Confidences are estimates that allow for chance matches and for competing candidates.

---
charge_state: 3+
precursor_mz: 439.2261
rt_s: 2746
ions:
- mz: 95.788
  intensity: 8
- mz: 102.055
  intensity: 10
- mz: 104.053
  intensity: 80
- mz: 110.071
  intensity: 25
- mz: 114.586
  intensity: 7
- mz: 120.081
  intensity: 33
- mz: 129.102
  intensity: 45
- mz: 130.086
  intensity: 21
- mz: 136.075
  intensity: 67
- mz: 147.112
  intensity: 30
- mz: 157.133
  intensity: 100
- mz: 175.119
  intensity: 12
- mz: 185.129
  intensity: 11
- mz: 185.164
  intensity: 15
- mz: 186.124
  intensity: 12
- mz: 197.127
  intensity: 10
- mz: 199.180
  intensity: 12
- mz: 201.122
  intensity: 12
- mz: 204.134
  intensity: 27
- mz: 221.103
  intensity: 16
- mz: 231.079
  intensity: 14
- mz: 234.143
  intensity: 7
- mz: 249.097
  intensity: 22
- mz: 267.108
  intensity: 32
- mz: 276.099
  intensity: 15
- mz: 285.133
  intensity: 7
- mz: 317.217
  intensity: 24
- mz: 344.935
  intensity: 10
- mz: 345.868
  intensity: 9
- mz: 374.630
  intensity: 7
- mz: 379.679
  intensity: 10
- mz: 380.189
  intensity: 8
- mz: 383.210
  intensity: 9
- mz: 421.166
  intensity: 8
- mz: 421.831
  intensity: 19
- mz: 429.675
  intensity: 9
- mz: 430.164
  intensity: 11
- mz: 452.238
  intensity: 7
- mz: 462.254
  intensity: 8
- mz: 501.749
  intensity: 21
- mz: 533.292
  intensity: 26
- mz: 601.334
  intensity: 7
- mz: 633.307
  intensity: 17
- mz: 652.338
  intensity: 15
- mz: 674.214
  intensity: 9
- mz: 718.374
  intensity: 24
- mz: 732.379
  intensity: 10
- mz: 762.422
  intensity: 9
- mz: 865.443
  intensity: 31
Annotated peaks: 102.055 (imm E) | 110.071 (imm H) | 120.081 (imm F) | 129.102 (y1-H2O) | 130.086 (y1-NH3) | 147.112 (y1) | 157.133 (a2) | 185.129 (b2) | 186.124 (y2-H2O) | 204.134 (y2) | 317.217 (y3) | 501.749 (y9^2+) | 533.292 (y5) | 718.374 (y7) | 865.443 (y8)
Best match: AIEHFGQSELGK [0.99]
Mods: none
Molecular formula: C58H90N16O19
Calculated mass: 1314.6568 Da
Intensity explained: 46%
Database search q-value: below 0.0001
Species: Bacillus atrophaeus

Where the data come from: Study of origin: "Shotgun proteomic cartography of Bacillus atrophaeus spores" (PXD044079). The origin of the sample is Bacillus atrophaeus ATCC 9372. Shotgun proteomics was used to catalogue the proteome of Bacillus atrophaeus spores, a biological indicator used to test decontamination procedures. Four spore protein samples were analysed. The sample: strain: ATCC 9372; material: spores; extract: SDS-PAGE single band, trypsin digest. Protein cleavage by trypsin. The peptides were measured on Q Exactive HF.